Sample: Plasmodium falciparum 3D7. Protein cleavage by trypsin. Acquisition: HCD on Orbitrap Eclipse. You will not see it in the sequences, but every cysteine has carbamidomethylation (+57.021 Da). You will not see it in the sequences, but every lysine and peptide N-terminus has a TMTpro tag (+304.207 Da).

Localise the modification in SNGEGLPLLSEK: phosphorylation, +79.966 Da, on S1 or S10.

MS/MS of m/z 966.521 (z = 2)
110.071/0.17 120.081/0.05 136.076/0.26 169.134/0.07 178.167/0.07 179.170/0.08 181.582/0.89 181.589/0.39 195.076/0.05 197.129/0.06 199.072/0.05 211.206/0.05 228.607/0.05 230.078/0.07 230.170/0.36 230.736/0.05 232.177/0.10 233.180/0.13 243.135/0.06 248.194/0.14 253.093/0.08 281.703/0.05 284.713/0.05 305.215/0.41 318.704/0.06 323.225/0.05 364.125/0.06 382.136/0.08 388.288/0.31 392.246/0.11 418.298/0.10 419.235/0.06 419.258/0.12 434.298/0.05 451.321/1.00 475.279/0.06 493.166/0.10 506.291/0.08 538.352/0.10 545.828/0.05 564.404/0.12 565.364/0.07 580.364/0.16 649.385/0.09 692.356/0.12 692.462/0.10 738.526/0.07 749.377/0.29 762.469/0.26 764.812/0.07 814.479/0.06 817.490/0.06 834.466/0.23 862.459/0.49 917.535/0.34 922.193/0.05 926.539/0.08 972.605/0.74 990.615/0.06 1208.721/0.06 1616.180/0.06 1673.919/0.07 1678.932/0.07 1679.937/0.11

S10 bears the modification, and the peptide is SNGEGLPLLS(+79.97)EK. Putting the modification on S10 matches b4 at 692.356, b5 at 749.377 and b6 at 862.459; putting it on S1 does not.

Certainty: confident
Peaks accounted for: 451.321 (y1) | 972.605 (y6-H3PO4) | 862.459 (b6) | 305.215 (intact tag) | 917.535 (precursor-H3PO4²⁺) | 749.377 (b5) | 762.469 (y4-H3PO4) | 834.466 (a6) | 580.364 (y2) | 692.356 (b4) | 392.246 (b1) | 649.385 (y3-H3PO4) | 506.291 (b2) | 434.298 (y1-NH3)